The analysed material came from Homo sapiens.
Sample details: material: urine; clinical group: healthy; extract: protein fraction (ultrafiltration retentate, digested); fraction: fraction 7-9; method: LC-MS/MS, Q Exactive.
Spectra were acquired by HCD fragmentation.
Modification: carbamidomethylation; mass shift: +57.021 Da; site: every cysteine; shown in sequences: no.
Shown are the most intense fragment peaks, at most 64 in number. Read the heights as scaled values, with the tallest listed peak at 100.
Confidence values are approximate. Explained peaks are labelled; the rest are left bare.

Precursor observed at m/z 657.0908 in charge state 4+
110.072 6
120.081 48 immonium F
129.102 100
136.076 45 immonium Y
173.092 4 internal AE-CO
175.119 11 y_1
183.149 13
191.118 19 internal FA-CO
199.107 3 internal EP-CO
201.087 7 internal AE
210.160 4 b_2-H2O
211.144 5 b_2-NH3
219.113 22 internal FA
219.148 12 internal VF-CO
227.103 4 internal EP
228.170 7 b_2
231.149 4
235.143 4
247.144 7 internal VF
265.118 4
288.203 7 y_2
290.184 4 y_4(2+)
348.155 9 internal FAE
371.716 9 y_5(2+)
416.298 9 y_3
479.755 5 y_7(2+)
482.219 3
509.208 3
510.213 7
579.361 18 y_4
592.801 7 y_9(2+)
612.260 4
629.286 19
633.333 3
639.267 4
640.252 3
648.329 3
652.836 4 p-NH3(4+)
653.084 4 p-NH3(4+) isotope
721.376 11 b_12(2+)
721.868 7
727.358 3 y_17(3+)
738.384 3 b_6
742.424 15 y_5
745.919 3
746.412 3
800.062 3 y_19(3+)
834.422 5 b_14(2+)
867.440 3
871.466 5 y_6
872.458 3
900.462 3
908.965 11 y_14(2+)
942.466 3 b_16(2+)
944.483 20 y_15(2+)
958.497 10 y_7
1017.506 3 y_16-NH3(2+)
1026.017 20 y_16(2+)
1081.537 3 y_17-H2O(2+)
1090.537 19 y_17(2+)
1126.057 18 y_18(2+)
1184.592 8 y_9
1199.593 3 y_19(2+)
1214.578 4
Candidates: {"KVFAEYASFRLEPESEYYKLR": "99%"}
Mods: none
Calculated monoisotopic mass: 2624.3275 Da
Precursor mass error: +2.5 ppm
Intensity explained: 68%
Protein match: Angiopoietin-related protein 2 (ANGPTL2, Q9UKU9)
Protein positions: 376-396